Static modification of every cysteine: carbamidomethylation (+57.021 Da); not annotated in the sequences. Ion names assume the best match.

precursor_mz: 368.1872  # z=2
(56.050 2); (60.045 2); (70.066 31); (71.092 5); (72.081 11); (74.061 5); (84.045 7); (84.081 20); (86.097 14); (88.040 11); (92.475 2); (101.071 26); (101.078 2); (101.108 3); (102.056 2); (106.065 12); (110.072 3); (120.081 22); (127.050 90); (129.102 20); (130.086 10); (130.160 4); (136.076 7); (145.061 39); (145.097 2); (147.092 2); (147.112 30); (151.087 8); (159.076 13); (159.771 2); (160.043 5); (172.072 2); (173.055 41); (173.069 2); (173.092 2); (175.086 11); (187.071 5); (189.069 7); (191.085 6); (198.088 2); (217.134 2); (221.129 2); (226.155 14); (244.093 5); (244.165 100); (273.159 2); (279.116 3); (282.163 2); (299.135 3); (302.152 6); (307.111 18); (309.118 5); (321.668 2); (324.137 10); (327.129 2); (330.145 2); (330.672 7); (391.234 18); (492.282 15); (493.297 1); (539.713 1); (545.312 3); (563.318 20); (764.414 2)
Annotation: y(2)+ (244.165), b(2)+ (173.055), a(2)+ (145.061), immonium P (70.066), y(1)+ (147.112), immonium F (120.081), y(5)+ (563.318), y(1)-H2O+ (129.102), immonium K-NH3 (84.081), y(3)+ (391.234), y(4)+ (492.282), y(2)-H2O+ (226.155), DA-CO internal (159.076), immonium D (88.040), y(1)-NH3+ (130.086), y(6)-H2O++ (330.672), immonium T (74.061), DA internal (187.071), b(3)+ (244.093), y(5)-H2O+ (545.312), immonium K (101.108), b(4)-H2O+ (327.129), AT internal (173.092), y(5)++ (282.163), AT-CO internal (145.097), y(5)-H2O++ (273.159)
Candidate peptides:
- GDATFPK	0.98
Modifications: none; Calculated mass: 734.3599 Da; Error: -0.1 ppm; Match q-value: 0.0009; Peptide ends: one end was not made by the enzyme; Residues whose order the peaks leave open: G1-D2

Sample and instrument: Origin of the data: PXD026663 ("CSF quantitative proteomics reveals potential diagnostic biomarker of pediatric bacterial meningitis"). Species of origin: Homo sapiens. The digest was prepared with trypsin. The data come from Q Exactive. Peaks come from MaxQuant's processed lists, in which most multiply charged fragments are given as 1+.